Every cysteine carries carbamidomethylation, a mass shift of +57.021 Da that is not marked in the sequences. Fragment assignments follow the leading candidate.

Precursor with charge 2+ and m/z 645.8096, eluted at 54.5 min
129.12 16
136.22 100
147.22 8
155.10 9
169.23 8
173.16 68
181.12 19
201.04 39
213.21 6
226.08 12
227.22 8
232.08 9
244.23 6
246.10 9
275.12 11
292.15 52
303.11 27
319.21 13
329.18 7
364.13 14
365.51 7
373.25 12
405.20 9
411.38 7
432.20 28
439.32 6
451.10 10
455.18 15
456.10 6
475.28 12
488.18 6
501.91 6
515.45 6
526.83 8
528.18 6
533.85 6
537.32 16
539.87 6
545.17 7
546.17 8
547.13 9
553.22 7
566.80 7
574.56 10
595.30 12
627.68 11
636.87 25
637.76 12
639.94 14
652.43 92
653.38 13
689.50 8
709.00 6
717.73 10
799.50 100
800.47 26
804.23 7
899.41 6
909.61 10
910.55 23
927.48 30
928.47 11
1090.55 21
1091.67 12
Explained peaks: 232.08 y2, 303.11 y3, 432.20 y4, 595.30 y5, 652.43 y6, 799.50 y7, 927.48 y8, 1090.55 y9, 201.04 b2, 364.13 b3, 475.28 b4-NH3, 173.16 a2, 636.87 p-H2O++, 136.22 Y immonium, 653.38 y6 isotope, 800.47 y7 isotope, 928.47 y8 isotope, 1091.67 y9 isotope
Sequence: SLYQFGYEAGR 0.99
Molecular formula: C59H83N15O18 | Precursor error: +0.5 ppm | Intensity explained: 58% | Bond coverage: 8 of 10 | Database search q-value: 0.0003 | Observed mass: 1289.605 Da | Order not fixed by the main ion series: S1-L2, G10-R11

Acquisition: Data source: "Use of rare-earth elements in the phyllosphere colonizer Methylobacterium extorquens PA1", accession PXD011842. Sample origin: Methylorubrum extorquens PA1. The sample: strain: PA1; material: bacterial cells. Proteolytic enzyme: trypsin. Instrument: Orbitrap Fusion, HCD. Fragment tolerance: 0.5 m/z.